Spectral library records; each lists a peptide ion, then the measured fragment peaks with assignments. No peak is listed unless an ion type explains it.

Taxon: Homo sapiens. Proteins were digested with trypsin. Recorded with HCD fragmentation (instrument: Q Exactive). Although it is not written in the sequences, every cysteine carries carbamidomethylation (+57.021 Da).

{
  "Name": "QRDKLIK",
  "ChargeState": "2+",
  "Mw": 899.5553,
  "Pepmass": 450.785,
  "mz": [129.102, 130.086, 147.113, 260.197, 285.166, 312.184, 312.677, 321.190, 368.727, 373.280, 377.732, 400.193, 441.779, 501.376, 528.288, 613.378, 623.361, 624.351, 641.371, 726.460, 736.445, 737.432, 754.455],
  "relInt": [97, 60, 100, 25, 7, 23, 7, 25, 7, 5, 21, 17, 59, 8, 21, 21, 22, 8, 64, 53, 9, 7, 90],
  "ann": ["y1-H2O", "y1-NH3", "y1", "y2", "b2", "b5-H2O^2+", "b5-NH3^2+", "b5^2+", "b6-H2O^2+", "y3", "b6^2+", "b3", "precursor-H2O^2+", "y4", "b4", "a5", "b5-H2O", "b5-NH3", "b5", "a6", "b6-H2O", "b6-NH3", "b6"]
}
Reliability: 0.98

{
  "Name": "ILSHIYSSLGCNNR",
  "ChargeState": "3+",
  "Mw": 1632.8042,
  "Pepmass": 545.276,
  "mz": [110.072, 133.043, 136.076, 173.128, 175.119, 199.180, 201.123, 218.059, 225.098, 227.175, 251.151, 282.121, 289.162, 338.182, 386.178, 403.204, 423.271, 433.259, 451.266, 536.355, 563.235, 564.349, 603.230, 620.256, 727.413, 733.339, 796.434, 814.447, 883.466, 901.477, 907.404, 1070.465, 1183.554],
  "relInt": [11, 3, 15, 7, 10, 10, 3, 3, 10, 4, 3, 4, 4, 14, 4, 17, 4, 2, 14, 6, 19, 15, 6, 100, 9, 13, 5, 3, 15, 9, 8, 9, 4],
  "ann": ["imm. H", "imm. C(cam)", "imm. Y", "internal LS-CO", "y1", "a2", "internal LS", "internal GC", "internal SH", "b2", "internal HI", "y4^2+", "y2", "internal LSH", "y3-NH3", "y3", "a4", "b4-H2O", "b4", "a5", "y4", "b5", "y5-NH3", "y5", "b6", "y6", "b7-H2O", "b7", "b8-H2O", "b8", "y8", "y9", "y10"]
}
Reliability: 0.99

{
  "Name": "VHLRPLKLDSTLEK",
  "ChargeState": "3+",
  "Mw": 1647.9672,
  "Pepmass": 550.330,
  "mz": [102.055, 110.071, 129.102, 130.086, 147.113, 209.140, 237.134, 258.145, 276.155, 389.239, 422.779, 479.321, 517.306, 577.319, 692.347, 706.926, 775.455, 805.432, 844.548],
  "relInt": [9, 60, 66, 31, 42, 17, 58, 23, 12, 10, 10, 13, 78, 20, 21, 100, 27, 20, 9],
  "ann": ["imm. E", "imm. H", "y1-H2O", "y1-NH3", "y1", "a2", "b2", "y2-H2O", "y2", "y3", "b7^2+", "b8^2+", "y13^3+", "y5", "y6", "y12^2+", "y13^2+", "y7", "b7"]
}
Reliability: 0.99

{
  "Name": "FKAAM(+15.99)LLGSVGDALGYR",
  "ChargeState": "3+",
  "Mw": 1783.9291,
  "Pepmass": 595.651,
  "mz": [120.081, 136.076, 145.060, 158.092, 159.113, 175.119, 187.108, 199.181, 227.175, 244.092, 272.123, 276.171, 283.143, 290.117, 321.156, 338.182, 339.686, 378.177, 395.203, 403.201, 459.249, 491.260, 501.282, 508.287, 565.279, 579.324, 614.365, 650.368, 678.363, 694.351, 727.448, 733.361, 734.345, 751.371, 784.469, 791.448, 848.468, 850.439, 871.505, 917.489, 935.500, 937.473, 976.482, 994.493],
  "relInt": [12, 3, 2, 3, 8, 10, 2, 3, 2, 4, 2, 3, 4, 5, 2, 3, 4, 4, 33, 5, 2, 2, 4, 21, 8, 38, 5, 4, 24, 20, 3, 3, 2, 100, 3, 7, 7, 11, 5, 12, 13, 8, 6, 35],
  "ann": ["imm. F", "imm. Y", "internal GS", "y1-NH3", "internal SV-CO", "y1", "internal SV", "internal LL-CO", "internal LL", "internal GDA", "internal VGD", "b2", "b5^2+", "internal AAM(+15.99)", "y2-NH3", "y2", "b6^2+", "y3-NH3", "y3", "internal AAM(+15.99)L", "b9-H2O^2+", "y4-NH3", "b5-CH4SO", "y4", "b5", "y5", "b6-CH4SO", "a6", "b6", "y6", "b7-CH4SO", "y7-H2O", "y7-NH3", "y7", "b8-CH4SO", "b7", "b8", "y8", "b9-CH4SO", "b9-H2O", "b9", "y9", "y10-H2O", "y10"]
}
Reliability: 0.98

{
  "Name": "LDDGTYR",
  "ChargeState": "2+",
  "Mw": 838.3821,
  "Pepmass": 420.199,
  "mz": [112.087, 136.075, 158.092, 175.119, 201.123, 229.118, 231.061, 256.092, 274.103, 321.156, 338.182, 344.145, 389.129, 439.229, 478.241, 479.222, 496.251, 593.265, 594.251, 611.277, 708.293, 726.303],
  "relInt": [1, 7, 4, 17, 27, 15, 1, 1, 2, 11, 6, 2, 1, 4, 4, 2, 68, 4, 4, 81, 13, 100],
  "ann": ["imm. R-NH3", "imm. Y", "y1-NH3", "y1", "a2", "b2", "internal DD", "internal DGT-H2O", "internal DGT", "y2-NH3", "y2", "b3", "internal DDGT", "y3", "y4-H2O", "y4-NH3", "y4", "y5-H2O", "y5-NH3", "y5", "y6-H2O", "y6"]
}
Reliability: 0.99